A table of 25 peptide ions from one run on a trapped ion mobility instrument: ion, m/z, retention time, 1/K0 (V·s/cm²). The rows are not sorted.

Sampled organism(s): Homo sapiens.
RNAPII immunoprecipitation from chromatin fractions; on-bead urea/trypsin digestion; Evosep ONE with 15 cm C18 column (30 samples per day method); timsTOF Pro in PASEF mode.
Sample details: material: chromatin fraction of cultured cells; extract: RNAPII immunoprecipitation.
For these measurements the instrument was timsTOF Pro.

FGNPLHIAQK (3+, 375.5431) RT 18.3 min; 1/K0 = 0.738
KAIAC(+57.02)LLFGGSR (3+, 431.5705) RT 27.2 min; 1/K0 = 0.712
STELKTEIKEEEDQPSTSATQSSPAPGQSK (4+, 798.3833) RT 14.4 min; 1/K0 = 0.860
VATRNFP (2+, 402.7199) RT 12.4 min; 1/K0 = 0.738
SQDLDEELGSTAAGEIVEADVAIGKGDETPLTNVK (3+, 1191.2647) RT 39.3 min; 1/K0 = 1.090
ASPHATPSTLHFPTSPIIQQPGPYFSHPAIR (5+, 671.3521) RT 29.5 min; 1/K0 = 0.915
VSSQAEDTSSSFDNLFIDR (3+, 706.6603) RT 32.5 min; 1/K0 = 0.888
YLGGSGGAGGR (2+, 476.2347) RT 8.0 min; 1/K0 = 0.793
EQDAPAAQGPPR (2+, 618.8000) RT 8.8 min; 1/K0 = 0.870
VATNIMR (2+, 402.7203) RT 12.4 min; 1/K0 = 0.737
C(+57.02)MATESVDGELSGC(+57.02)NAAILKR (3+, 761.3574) RT 23.7 min; 1/K0 = 0.976
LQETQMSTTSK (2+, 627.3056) RT 9.2 min; 1/K0 = 0.883
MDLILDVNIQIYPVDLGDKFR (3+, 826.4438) RT 42.7 min; 1/K0 = 0.978
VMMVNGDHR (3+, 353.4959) RT 9.6 min; 1/K0 = 0.693
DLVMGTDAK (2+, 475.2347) RT 15.7 min; 1/K0 = 0.794
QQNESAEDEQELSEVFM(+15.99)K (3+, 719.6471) RT 28.1 min; 1/K0 = 0.946
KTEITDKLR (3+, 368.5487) RT 9.0 min; 1/K0 = 0.695
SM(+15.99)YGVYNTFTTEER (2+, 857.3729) RT 23.2 min; 1/K0 = 1.034
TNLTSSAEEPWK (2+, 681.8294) RT 20.1 min; 1/K0 = 0.928
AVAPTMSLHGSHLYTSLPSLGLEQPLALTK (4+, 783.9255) RT 35.3 min; 1/K0 = 1.017
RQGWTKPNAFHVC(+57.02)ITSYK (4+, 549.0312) RT 20.2 min; 1/K0 = 0.871
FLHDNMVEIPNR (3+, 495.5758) RT 21.9 min; 1/K0 = 0.753
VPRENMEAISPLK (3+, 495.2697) RT 19.4 min; 1/K0 = 0.817
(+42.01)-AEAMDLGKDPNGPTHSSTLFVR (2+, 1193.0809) RT 27.4 min; 1/K0 = 1.266
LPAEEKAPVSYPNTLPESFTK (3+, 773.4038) RT 26.3 min; 1/K0 = 0.909